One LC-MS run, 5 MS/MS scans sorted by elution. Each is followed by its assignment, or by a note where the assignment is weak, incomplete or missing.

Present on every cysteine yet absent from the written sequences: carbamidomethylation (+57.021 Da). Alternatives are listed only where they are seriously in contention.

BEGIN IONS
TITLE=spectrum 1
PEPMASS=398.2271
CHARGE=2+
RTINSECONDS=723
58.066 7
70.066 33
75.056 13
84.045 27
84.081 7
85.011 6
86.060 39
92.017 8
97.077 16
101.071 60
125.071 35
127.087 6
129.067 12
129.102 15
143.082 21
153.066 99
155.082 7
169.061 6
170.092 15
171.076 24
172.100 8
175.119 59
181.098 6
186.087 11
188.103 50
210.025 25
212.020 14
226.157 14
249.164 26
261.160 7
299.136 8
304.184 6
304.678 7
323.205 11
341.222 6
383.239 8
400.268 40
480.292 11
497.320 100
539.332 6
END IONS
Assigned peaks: 497.320 (y4), 101.071 (immonium Q), 175.119 (y1), 400.268 (y3), 70.066 (immonium P), 84.045 (immonium Q-NH3), 249.164 (y4 2+), 171.076 (b1), 143.082 (a1), 323.205 (int PKP), 480.292 (y4-NH3), 383.239 (y3-NH3), 299.136 (b3), 304.678 (y6-NH3 2+), 84.081 (immonium K-NH3)
Best candidate: [Acetyl]-QGAPKPR (about even, 45%)

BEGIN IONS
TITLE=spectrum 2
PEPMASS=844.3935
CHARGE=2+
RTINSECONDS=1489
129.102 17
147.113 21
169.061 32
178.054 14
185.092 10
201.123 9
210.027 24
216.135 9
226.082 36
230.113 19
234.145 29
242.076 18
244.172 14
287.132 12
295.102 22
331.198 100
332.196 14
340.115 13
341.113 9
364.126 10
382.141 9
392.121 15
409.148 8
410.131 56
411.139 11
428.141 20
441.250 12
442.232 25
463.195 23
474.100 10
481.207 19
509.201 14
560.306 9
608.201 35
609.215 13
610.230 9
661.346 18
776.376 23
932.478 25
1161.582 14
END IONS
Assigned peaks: 331.198 (y3), 410.131 (b5-H2O), 226.082 (b3-H2O), 169.061 (b2-H2O), 234.145 (y2), 932.478 (y9), 442.232 (y4-NH3), 776.376 (y7), 147.113 (y1), 428.141 (b5), 230.113 (int TQ), 661.346 (y6), 242.076 (int GN[Ammonia-loss]S), 129.102 (y1-H2O), 509.201 (b6-H2O), 1161.582 (y11), 441.250 (y4-H2O), 185.092 (int PS), 560.306 (y5), 216.135 (y2-H2O), 201.123 (int VT), 341.113 (b4)
Best candidate: ADGN[Ammonia-loss]SVTQGVDTTQPSK (more likely than not, 70%)

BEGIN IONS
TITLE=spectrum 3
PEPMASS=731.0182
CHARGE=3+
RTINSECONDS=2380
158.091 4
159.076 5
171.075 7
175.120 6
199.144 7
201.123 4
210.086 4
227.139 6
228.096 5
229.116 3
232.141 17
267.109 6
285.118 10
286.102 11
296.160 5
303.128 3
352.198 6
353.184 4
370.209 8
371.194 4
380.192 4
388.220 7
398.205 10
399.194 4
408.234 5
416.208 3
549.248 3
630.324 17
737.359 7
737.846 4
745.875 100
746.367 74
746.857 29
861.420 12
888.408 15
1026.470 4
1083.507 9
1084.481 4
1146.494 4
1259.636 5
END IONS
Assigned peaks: 745.875 (y15 2+), 630.324 (y6), 232.141 (y2), 888.408 (y18 2+), 286.102 (int P[Oxidation]GD), 285.118 (b4-H2O), 398.205 (b5-H2O), 1083.507 (y11), 737.359 (y15-NH3 2+), 199.144 (int LP[Oxidation]-CO), 388.220 (a5), 171.075 (int P[Oxidation]G), 227.139 (int LP[Oxidation]), 175.120 (y1), 228.096 (b3-H2O), 159.076 (b2), 408.234 (int PGPR), 371.194 (int SGLP[Oxidation]), 380.192 (y7 2+), 1026.470 (y10), 158.091 (y1-NH3), 303.128 (b4), 416.208 (b5)
Best candidate: GTSGLP[Oxidation]GDPGPRGPP[Oxidation]GEP[Oxidation]GVEGR (less likely, 35%)

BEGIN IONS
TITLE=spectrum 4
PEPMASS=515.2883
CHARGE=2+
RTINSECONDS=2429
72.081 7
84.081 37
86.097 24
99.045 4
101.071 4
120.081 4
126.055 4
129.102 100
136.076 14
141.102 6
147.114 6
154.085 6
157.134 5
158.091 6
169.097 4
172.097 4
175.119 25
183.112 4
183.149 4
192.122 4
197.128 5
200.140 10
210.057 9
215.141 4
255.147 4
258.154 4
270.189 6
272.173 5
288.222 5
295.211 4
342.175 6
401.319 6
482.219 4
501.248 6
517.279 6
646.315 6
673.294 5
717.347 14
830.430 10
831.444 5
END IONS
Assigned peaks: 84.081 (immonium K-NH3), 175.119 (y1), 86.097 (immonium L/I), 717.347 (y6), 200.140 (b2), 830.430 (y7), 646.315 (y5), 158.091 (y1-NH3), 517.279 (y4), 295.211 (b3-H2O), 183.112 (b2-NH3), 101.071 (immonium Q)
Best candidate: AKLAEQAE[Methyl]R (more likely than not, 75%) / AKLAE[Methyl]QAER (less likely, 10%)

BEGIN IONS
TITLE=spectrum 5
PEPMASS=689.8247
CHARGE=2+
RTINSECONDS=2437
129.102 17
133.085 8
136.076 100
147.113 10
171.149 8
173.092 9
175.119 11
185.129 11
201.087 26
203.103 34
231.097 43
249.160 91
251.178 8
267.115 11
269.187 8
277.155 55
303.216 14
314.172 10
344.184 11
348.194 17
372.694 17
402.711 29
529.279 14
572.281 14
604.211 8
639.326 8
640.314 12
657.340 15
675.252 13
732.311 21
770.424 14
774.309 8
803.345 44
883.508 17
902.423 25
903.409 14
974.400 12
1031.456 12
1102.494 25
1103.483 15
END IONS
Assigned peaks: 136.076 (immonium Y), 249.160 (a2), 277.155 (b2), 803.345 (y7), 201.087 (int AE), 1102.494 (y10), 902.423 (y8), 732.311 (y6), 129.102 (y1-H2O), 348.194 (b3), 303.216 (y2), 572.281 (y5), 1031.456 (y9), 185.129 (int LA), 147.113 (y1), 314.172 (int LAE), 173.092 (int AE-CO)
Best candidate: YLAEVACGDD[Dehydrated]RK (about even, 45%) / YLAEVACGD[Dehydrated]DRK (about even, 45%)

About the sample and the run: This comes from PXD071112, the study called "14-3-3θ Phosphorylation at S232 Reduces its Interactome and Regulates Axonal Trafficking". The biological source of the sample is Mus musculus. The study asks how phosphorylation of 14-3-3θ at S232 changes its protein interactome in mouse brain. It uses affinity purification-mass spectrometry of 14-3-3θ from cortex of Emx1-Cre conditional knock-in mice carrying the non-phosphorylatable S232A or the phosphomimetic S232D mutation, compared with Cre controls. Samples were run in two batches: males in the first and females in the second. Cleaved with trypsin. Spectra were recorded on LTQ Orbitrap Velos using HCD fragmentation.